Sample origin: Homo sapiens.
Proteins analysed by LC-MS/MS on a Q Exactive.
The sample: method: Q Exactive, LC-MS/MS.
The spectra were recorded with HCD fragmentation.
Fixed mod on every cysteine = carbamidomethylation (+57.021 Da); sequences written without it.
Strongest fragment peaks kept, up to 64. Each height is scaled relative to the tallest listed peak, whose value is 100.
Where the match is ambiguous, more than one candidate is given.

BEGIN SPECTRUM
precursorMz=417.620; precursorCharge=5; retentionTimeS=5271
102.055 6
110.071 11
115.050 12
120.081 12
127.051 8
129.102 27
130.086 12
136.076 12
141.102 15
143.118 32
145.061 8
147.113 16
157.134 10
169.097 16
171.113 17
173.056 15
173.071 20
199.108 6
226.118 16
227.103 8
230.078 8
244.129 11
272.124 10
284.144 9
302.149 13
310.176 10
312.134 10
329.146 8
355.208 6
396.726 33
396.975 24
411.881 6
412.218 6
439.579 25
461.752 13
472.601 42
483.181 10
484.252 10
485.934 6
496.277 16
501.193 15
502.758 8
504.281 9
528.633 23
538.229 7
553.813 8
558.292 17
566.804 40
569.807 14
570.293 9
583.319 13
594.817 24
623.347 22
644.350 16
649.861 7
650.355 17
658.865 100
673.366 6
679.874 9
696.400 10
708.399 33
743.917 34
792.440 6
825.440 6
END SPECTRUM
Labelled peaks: 147.11 y1 +K, 310.18 y2 +Y, 566.80 y8^2+, 623.35 y9^2+ +L, 658.87 y10^2+ +A, 439.58 y10^3+, 708.40 y11^2+ +V, 472.60 y11^3+, 743.92 y12^2+ +A, 496.28 y12^3+, 792.44 y13^2+ +P, 528.63 y13^3+, 173.06 b2 +DG, 272.12 b3 +V, 329.15 b4 +G, 501.19 b6 +GD, 129.10 y1-18, 130.09 y1-17, 558.29 y8-17^2+, 649.86 y10-18^2+, 650.36 y10-17^2+, 483.18 b6-18, 145.06 a2, 244.13 a3, 115.05 GG internal, 141.10 PA-28 internal, 143.12 AV-28 internal, 169.10 PA internal, 171.11 AV internal, 230.08 GGD internal, 102.06 Imm-E, 110.07 Imm-H, 120.08 Imm-F, 136.08 Imm-Y
Assignment: DGVGGDPAVALPHRRFEYK, 0.99
Mods: none; Bond coverage: 11 of 18; From protein: Protein ERGIC-53 (LMAN1, P49257); Residues: 31-49; Taxon: Homo sapiens; Measured neutral mass: 2083.064 Da; Residues whose order the peaks leave open: D1-G2, G5-D6, P12-E17